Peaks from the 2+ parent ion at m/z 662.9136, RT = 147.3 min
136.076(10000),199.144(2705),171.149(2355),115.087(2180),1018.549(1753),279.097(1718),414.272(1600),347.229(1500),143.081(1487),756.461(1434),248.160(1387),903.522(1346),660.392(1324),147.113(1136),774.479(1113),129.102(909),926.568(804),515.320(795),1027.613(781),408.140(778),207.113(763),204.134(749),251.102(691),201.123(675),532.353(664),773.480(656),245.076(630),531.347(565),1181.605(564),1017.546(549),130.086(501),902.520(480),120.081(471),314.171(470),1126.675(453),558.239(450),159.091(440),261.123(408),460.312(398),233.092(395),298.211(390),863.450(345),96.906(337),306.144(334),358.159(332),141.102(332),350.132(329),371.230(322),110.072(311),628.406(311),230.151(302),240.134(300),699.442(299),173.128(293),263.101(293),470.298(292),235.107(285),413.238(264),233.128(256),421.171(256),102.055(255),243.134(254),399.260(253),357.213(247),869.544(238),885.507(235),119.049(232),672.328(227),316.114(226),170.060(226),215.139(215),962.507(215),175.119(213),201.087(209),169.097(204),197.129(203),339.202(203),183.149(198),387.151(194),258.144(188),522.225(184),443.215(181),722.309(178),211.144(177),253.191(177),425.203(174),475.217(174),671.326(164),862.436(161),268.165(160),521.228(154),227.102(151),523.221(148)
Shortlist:
1. VVVTGLGAITPIGK	near certain
Molecular formula: C61H109N15O17
Mass error: +0.0 ppm
Intensity explained: 28%
Peak identities: y1+ at 147.113; y2+ at 204.134; y4+ at 414.272; y5+ at 515.320; y6+ at 628.406; y7+ at 699.442; y8+ at 756.461; y9+ at 869.544; y10+ at 926.568; y11+ at 1027.613; y12+ at 1126.675; b2+ at 199.144; b3+ at 298.211; b4+ at 399.260; y1-H2O+ at 129.102; y1-NH3+ at 130.086; a2+ at 171.149; VTG-H2O internal at 240.134; VTG internal at 258.144; PIG internal at 268.165; VVTG internal at 357.213; VTGL internal at 371.230
Apparently also in the isolation window: AAYDEIEAIVTK, 2+, precursor 661.84. Ions: b2+ at 143.081; y2+ at 248.160; b3+ at 306.144; y3+ at 347.229; b4+ at 421.171; y4+ at 460.312; y5+ at 531.347; y6+ at 660.392; y7+ at 773.480; y8+ at 902.520; y9+ at 1017.546

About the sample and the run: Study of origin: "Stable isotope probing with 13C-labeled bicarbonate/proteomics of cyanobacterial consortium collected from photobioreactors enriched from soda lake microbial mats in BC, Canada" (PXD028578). Sample details: organism: cyanobacterial consortium (Candidatus Phormidium alkaliphilum with heterotrophic bacteria); material: cell pellet; treatment: 13C-bicarbonate (2% 13C); setting: stirred photobioreactor, 16:8 h light:dark. The digesting enzyme was trypsin. Fragment spectra were generated by HCD and measured on Q Exactive.